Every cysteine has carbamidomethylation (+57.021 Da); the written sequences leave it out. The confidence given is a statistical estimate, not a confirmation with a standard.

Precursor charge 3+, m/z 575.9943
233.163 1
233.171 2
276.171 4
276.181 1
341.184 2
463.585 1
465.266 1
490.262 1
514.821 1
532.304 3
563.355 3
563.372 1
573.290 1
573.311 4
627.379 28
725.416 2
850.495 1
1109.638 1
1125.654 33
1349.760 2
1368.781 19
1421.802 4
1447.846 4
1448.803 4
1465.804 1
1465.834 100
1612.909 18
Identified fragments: 276.171 [y2 +TR] | 573.311 [y5 +PAE] | 465.266 [y8^2+ +TVR] | 1125.654 [y10 +PV] | 627.379 [y11^2+ +K] | 1368.781 [y12 +D] | 1465.834 [y13 +P] | 1612.909 [y14 +F] | 1448.803 [y13-NH3] | 341.184 [b6-NH3^2+] | 233.171 [a2]
Possible identities:
  IFPDKPVTVRPAETR (near certain, 99%)
Calculated mass: 1724.9574 Da
Precursor mass error: +2.2 ppm
Backbone bonds with an ion: 8 of 14
Order taken from the database: P6-V7, T8-R10, P11-E13, T14-R15

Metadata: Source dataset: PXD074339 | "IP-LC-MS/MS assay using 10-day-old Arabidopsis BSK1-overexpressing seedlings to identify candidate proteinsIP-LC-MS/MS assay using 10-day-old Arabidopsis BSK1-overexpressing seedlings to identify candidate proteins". Organism of origin: Arabidopsis thaliana. Experimental condition: material: seedlings; time: 10 days; extract: anti-GFP immunoprecipitation. Cleaved with trypsin. Instrument = timsTOF Pro; fragmentation = CID.